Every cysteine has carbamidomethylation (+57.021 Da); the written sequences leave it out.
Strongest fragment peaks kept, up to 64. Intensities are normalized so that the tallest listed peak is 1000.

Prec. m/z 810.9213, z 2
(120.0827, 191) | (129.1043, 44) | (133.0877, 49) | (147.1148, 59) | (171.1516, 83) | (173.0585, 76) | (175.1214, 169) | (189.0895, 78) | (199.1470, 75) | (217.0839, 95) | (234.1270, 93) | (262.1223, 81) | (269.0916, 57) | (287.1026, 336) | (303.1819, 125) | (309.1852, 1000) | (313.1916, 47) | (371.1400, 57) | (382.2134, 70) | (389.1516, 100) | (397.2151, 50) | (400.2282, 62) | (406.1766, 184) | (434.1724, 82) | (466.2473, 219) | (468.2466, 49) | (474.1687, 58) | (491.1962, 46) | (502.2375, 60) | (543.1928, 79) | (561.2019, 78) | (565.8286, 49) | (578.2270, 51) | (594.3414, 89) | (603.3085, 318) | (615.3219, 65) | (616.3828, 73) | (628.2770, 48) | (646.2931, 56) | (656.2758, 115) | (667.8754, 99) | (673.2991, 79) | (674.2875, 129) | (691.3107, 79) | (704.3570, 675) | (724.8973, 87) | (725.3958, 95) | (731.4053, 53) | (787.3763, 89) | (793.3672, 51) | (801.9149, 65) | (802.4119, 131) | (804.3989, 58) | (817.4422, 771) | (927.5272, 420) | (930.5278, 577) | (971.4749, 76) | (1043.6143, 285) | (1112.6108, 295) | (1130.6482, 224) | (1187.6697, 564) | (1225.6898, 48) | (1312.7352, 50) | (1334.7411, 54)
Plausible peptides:
  GDNFGSLIITHYQR (confidence 0.99)
Modifications: none
Chemical formula: C72H109N21O22
Explained intensity: 65%
Bonds covered: 12 of 13
Neutral mass: 1619.828 Da
Peak annotations:
(120.0827, 191) Imm-F | (129.1043, 44) ? | (133.0877, 49) ? | (147.1148, 59) ? | (171.1516, 83) ? | (173.0585, 76) b(2) | (175.1214, 169) y(1) | (189.0895, 78) ? | (199.1470, 75) ? | (217.0839, 95) ? | (234.1270, 93) internal-NF-CO | (262.1223, 81) internal-NF | (269.0916, 57) b(3)-H2O | (287.1026, 336) b(3) | (303.1819, 125) y(2) | (309.1852, 1000) ? | (313.1916, 47) ? | (371.1400, 57) ? | (382.2134, 70) ? | (389.1516, 100) ? | (397.2151, 50) ? | (400.2282, 62) ? | (406.1766, 184) a(4) | (434.1724, 82) b(4) | (466.2473, 219) y(3) | (468.2466, 49) ? | (474.1687, 58) b(5)-NH3 | (491.1962, 46) b(5) | (502.2375, 60) ? | (543.1928, 79) ? | (561.2019, 78) b(6)-NH3 | (565.8286, 49) y(9)(2+) | (578.2270, 51) b(6) | (594.3414, 89) y(10)(2+) | (603.3085, 318) y(4) | (615.3219, 65) ? | (616.3828, 73) ? | (628.2770, 48) ? | (646.2931, 56) ? | (656.2758, 115) ? | (667.8754, 99) y(11)(2+) | (673.2991, 79) b(7)-H2O | (674.2875, 129) b(7)-NH3 | (691.3107, 79) b(7) | (704.3570, 675) y(5) | (724.8973, 87) y(12)(2+) | (725.3958, 95) y(12)(2+) isotope | (731.4053, 53) ? | (787.3763, 89) b(8)-NH3 | (793.3672, 51) ? | (801.9149, 65) parent-H2O(2+) | (802.4119, 131) parent-NH3(2+) | (804.3989, 58) b(8) | (817.4422, 771) y(6) | (927.5272, 420) ? | (930.5278, 577) y(7) | (971.4749, 76) ? | (1043.6143, 285) y(8) | (1112.6108, 295) ? | (1130.6482, 224) y(9) | (1187.6697, 564) y(10) | (1225.6898, 48) ? | (1312.7352, 50) ? | (1334.7411, 54) y(11)

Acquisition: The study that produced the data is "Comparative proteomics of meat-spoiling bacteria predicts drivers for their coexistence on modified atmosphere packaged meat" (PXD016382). Sample conditions: material: bacterial cells; medium: meat simulation medium; time: exponential growth phase. The protease used was trypsin. Fragmentation by HCD; spectra measured on Q Exactive HF-X.